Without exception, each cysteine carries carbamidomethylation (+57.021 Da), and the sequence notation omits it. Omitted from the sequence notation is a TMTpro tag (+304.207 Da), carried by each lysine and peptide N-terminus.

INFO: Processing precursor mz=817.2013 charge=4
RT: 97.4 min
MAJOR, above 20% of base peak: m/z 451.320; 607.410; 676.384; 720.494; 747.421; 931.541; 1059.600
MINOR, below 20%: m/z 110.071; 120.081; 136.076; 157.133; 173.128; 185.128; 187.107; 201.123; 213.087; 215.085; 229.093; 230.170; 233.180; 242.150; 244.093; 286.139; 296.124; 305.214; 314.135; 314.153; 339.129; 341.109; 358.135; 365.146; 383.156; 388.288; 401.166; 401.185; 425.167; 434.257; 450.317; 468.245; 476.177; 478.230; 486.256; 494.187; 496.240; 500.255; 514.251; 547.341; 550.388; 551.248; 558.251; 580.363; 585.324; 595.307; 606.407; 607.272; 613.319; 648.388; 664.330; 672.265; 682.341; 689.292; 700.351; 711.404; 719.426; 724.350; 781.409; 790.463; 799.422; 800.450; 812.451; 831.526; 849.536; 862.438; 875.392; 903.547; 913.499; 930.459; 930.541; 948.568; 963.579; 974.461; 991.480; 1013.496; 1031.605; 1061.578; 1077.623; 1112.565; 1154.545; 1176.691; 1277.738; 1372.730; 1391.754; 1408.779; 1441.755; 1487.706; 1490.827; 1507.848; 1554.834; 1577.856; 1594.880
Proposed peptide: ELEAAIQPDTSLVSVMTVNNEIGVK (confidence 99%)
Modifications: only the fixed ones; Explained intensity: 77%; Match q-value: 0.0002; Protein match: Cysteine desulfurase (Nfs1, Q99P39); Location: 182-206; Order not fixed by the main ion series: A5-I6, P8-T10, S11-V13
What each peak is:
- 157.133: int AI-CO
- 173.128: int SL-CO
- 185.128: int AI
- 187.107: int VS
- 201.123: int SL
- 213.087: int PD
- 229.093: int NN
- 242.150: int IQ
- 244.093: int NE
- 296.124: int PDT-H2O
- 305.214: intact tag
- 314.135: int PDT
- 358.135: int NNE
- 401.166: int PDTS
- 434.257: b1
- 451.320: y1
- 514.251: int PDTSL
- 547.341: b2
- 550.388: y2
- 607.410: y3
- 613.319: int PDTSLV
- 648.388: a3
- 676.384: b3
- 719.426: a4
- 720.494: y4
- 747.421: b4
- 800.450: b5-H2O
- 831.526: y5-H2O
- 849.536: y5
- 903.547: a6
- 931.541: b6
- 963.579: y6
- 1031.605: a7
- 1059.600: b7
- 1077.623: y7
- 1176.691: y8
- 1277.738: y9
- 1372.730: b10
- 1391.754: y10-NH3
- 1408.779: y10
- 1441.755: b11-H2O
- 1490.827: y11-NH3
- 1507.848: y11
- 1554.834: b12-H2O
- 1577.856: y12-NH3
- 1594.880: y12

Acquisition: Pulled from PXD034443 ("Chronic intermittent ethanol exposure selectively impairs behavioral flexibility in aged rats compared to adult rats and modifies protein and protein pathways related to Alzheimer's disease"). In terms of species, the sample is from Rattus norvegicus. Sample details: material: hippocampus; time: aged (70 weeks old at start); tmt mix: ethanol gavage and water gavage rats; fraction: 24. Protein digestion was performed with trypsin. The experiment used Q Exactive HF as its mass spectrometer.